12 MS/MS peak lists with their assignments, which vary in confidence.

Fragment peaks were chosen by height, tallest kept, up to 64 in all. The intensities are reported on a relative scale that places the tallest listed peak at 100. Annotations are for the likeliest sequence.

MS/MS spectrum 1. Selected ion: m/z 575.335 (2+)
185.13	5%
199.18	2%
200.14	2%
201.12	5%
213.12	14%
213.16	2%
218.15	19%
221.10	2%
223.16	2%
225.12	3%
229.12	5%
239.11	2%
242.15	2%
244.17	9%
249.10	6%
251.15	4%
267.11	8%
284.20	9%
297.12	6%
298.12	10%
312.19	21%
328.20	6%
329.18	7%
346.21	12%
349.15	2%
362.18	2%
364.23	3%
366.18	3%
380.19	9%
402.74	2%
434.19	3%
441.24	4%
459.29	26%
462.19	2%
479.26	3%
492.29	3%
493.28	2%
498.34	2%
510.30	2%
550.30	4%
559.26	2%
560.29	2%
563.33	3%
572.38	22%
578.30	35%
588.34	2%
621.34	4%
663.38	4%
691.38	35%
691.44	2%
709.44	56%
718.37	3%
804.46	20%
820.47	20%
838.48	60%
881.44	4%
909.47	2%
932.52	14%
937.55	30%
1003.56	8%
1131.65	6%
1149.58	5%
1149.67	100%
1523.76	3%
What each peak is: nothing assigned
Leading candidate: unidentified

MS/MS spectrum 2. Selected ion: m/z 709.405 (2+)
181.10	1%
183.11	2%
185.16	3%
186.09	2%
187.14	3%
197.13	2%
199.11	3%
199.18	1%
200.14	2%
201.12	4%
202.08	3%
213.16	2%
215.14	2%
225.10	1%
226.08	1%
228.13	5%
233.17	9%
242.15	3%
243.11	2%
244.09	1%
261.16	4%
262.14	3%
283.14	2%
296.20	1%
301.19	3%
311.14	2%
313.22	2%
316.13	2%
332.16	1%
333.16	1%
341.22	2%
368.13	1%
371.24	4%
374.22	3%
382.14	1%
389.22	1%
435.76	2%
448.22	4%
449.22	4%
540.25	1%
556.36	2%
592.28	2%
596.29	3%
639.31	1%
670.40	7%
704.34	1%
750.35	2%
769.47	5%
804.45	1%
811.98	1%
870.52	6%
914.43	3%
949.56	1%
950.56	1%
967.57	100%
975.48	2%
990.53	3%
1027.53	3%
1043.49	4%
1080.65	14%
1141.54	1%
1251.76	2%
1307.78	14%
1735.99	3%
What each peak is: nothing assigned
Leading candidate: no confident match

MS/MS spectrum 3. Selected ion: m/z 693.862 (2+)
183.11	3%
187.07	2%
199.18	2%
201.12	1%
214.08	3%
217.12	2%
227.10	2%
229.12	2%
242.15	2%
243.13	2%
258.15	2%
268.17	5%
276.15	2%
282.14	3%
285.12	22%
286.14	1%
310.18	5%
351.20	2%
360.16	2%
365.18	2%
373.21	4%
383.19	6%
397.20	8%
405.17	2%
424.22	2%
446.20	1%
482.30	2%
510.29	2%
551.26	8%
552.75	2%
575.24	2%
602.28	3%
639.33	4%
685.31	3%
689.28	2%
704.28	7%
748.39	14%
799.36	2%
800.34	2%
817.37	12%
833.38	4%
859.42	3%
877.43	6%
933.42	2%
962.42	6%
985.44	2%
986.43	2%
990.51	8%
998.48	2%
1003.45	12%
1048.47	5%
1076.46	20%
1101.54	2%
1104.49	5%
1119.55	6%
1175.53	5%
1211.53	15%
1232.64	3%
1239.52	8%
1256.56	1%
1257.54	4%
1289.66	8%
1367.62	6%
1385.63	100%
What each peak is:
- 276.15: y2 +EK
- 748.39: y6
- 877.43: y7 +E
- 990.51: y8 +L
- 1119.55: y9 +E
- 1232.64: y10 +L
- 1289.66: y11 +G
- 268.17: b3 +PGL
- 397.20: b4 +E
- 510.29: b5 +L
- 639.33: b6 +E
- 998.48: b9 +PFD
- 258.15: y2-H2O
- 859.42: y7-H2O
- 1101.54: y9-H2O
- 482.30: a5
Leading candidate: PGLELEPFDLEK
Confidence: 90%

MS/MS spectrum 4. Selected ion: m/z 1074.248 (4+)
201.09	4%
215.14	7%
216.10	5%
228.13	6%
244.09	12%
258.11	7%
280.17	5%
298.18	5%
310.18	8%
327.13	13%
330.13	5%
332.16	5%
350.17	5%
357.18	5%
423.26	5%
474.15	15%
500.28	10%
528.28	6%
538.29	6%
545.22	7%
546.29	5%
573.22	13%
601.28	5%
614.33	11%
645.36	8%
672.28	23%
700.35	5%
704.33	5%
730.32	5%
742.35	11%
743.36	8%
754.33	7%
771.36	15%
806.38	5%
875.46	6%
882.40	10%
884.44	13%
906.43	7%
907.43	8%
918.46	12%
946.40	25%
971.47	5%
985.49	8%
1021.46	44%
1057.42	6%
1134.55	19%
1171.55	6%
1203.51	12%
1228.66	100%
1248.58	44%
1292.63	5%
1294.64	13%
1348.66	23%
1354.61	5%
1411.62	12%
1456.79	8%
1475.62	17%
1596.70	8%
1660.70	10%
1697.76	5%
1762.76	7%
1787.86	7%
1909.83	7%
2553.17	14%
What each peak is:
- 310.18: y2 +YK
- 423.26: y3 +L
- 538.29: y4 +D
- 742.35: y6 +GM(+15.99)
- 946.40: y8 +GM(+15.99)
- 1203.51: y10 +EQ
- 1475.62: y13 +GSQ
- 1660.70: y15 +GQ
- 2553.17: y23
- 244.09: b2 +NE
- 474.15: b4 +DD
- 573.22: b5 +V
- 672.28: b6 +V
- 771.36: b7 +V
- 884.44: b8 +L
- 985.49: b9 +T
- 1171.55: b11 +GE
- 882.40: y8-CH4SO
- 1411.62: y13-CH4SO
- 1596.70: y15-CH4SO
- 754.33: b7-NH3
- 1354.61: b13-NH3
- 216.10: a2
- 545.22: a5
- 258.11: int GEA
- 280.17: int PVT-H2O
- 298.18: int PVT
- 330.13: int DDV
- 332.16: int TTF-H2O
- 350.17: int TTF
- 546.29: int PVTTF
- 645.36: int PVTTFV
Leading candidate: NEDDVVVLTGEAEIEQPVTTFVFTGQGSQEQGM(+15.99)GM(+15.99)DLYK
Confidence: 90%

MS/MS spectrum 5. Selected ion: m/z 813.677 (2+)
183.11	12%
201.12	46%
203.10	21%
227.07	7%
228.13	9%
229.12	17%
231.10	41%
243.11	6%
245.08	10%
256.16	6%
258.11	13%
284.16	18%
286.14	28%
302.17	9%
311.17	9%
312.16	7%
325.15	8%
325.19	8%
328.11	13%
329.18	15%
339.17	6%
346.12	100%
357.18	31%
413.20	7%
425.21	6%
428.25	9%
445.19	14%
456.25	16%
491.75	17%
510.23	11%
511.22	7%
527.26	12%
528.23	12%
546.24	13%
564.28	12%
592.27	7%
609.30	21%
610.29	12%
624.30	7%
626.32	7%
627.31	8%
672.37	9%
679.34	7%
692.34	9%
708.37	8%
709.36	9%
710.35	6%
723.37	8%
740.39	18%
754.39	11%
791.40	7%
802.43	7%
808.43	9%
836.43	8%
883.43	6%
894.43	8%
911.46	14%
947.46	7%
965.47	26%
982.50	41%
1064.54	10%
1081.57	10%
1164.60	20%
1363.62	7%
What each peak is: nothing assigned
Leading candidate: unassigned

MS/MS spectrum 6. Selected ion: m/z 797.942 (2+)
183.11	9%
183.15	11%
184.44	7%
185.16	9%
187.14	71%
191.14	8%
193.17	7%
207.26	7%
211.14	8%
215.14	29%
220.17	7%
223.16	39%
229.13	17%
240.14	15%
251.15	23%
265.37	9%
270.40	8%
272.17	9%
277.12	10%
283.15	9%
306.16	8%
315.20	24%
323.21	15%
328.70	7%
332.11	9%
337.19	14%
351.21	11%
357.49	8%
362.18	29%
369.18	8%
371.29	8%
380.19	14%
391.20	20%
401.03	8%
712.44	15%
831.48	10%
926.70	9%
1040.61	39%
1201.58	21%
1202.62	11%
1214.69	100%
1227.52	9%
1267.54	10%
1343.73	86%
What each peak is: nothing assigned
Leading candidate: unknown

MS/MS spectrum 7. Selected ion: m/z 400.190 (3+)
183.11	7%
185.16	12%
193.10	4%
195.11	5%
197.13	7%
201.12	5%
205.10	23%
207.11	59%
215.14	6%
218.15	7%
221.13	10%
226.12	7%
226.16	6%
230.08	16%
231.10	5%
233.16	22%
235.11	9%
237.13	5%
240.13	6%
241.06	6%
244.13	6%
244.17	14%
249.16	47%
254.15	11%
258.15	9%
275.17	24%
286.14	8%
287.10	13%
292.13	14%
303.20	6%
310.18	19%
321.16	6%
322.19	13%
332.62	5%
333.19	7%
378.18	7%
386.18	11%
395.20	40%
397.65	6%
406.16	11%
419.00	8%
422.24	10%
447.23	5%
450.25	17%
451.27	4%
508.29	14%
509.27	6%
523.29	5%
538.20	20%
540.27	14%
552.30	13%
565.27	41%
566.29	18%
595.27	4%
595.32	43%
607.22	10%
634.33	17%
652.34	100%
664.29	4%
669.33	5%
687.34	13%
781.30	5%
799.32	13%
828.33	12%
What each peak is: nothing assigned
Leading candidate: unidentified

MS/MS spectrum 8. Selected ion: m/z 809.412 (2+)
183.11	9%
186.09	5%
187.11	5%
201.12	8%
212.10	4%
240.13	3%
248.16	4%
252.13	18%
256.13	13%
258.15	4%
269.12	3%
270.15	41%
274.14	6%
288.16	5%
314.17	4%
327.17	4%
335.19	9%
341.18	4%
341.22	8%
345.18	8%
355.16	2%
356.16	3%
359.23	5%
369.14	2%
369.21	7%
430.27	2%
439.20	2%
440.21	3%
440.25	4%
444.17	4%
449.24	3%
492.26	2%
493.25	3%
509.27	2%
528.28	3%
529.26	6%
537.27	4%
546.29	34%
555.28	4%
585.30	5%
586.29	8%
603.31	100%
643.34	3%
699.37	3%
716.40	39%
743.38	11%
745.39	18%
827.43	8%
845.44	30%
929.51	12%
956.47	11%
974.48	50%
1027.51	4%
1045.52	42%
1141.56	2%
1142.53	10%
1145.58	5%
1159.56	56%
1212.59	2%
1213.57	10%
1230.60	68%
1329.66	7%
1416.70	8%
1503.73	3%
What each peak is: nothing assigned
Leading candidate: no peptide assigned

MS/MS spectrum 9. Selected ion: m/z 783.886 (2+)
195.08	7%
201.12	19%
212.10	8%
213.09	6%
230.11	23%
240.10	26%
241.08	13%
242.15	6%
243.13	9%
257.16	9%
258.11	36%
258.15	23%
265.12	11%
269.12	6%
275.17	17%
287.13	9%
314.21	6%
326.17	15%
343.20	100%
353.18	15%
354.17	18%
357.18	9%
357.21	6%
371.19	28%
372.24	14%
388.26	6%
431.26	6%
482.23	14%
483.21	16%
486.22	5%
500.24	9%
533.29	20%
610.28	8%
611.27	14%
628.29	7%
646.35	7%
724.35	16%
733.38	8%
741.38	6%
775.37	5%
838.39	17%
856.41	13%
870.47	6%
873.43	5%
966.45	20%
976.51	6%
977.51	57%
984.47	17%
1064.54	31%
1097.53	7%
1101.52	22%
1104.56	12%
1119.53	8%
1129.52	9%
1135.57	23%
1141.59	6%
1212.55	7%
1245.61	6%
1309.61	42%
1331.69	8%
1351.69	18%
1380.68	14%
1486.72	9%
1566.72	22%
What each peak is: nothing assigned
Leading candidate: no confident match

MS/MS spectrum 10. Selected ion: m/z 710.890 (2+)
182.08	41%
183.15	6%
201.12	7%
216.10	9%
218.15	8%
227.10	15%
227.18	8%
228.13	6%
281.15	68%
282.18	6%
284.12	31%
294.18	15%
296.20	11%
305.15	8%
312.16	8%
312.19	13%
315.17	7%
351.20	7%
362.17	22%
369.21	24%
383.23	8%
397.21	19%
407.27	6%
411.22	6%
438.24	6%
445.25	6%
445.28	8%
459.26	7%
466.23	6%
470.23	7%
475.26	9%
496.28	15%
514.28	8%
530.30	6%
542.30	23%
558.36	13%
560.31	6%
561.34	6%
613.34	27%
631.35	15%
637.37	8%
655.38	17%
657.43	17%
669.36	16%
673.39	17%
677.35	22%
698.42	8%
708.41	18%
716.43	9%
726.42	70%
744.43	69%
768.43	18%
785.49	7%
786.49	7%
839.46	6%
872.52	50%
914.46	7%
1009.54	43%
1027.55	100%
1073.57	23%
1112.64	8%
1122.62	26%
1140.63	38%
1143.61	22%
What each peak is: nothing assigned
Leading candidate: unknown

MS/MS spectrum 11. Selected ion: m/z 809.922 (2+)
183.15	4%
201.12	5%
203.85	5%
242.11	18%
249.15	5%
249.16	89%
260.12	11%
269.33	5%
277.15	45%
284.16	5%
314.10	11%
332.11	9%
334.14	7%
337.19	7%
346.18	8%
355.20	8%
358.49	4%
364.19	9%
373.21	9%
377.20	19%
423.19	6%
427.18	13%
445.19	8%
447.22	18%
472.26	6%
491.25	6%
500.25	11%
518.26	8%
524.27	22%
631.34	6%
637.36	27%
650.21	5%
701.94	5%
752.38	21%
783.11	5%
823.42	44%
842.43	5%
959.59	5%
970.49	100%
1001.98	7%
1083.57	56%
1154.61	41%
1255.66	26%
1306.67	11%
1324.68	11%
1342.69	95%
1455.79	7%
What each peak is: nothing assigned
Leading candidate: unknown

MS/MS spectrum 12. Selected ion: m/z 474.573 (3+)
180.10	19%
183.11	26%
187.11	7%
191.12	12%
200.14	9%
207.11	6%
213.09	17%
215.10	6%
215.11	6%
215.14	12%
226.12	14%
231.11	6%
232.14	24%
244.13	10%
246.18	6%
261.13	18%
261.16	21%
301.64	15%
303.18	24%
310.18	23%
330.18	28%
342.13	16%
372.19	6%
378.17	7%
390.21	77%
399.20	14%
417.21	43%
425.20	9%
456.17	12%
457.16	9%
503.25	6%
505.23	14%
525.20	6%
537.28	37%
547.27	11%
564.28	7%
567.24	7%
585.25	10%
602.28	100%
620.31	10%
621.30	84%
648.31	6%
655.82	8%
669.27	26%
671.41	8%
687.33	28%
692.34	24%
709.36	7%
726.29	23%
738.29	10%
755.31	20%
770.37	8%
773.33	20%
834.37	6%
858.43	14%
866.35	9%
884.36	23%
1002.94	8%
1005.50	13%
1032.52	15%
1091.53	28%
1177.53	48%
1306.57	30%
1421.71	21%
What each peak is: nothing assigned
Leading candidate: unassigned

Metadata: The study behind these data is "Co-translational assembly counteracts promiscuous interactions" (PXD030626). This one is from Saccharomyces cerevisiae. Proteins were cut into peptides with trypsin. MS instrument: Orbitrap Fusion Lumos. Processing: isotope clusters collapsed and converted to charge 1; other peaks left as measured.